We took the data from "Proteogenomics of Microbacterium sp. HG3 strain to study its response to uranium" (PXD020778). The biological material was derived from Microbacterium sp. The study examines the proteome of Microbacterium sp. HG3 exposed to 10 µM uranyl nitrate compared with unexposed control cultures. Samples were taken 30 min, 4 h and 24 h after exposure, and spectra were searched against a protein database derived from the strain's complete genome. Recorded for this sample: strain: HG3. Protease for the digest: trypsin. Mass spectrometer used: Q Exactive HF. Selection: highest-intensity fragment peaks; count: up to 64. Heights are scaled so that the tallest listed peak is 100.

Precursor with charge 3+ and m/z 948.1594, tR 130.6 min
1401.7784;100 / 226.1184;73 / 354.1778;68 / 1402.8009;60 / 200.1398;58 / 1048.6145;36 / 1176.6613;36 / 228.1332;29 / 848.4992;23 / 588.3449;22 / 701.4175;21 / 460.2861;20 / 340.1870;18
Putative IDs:
1. NLLDEMLGDPELTPQQVTFLQATIR	fairly confident, 90%
Monoisotopic mass: 2841.4582 Da
Mass error: -0.7 ppm
Explained intensity: 89%
Bonds covered: 8 of 24
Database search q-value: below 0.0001
Neutral mass: 2841.456 Da
Explained peaks: 460.2861 -> y4; 588.3449 -> y5; 701.4175 -> y6; 848.4992 -> y7; 1048.6145 -> y9; 1176.6613 -> y10; 1401.7784 -> y12; 228.1332 -> b2; 200.1398 -> a2; 226.1184 -> int(PQ); 340.1870 -> int(PEL); 354.1778 -> int(PQQ)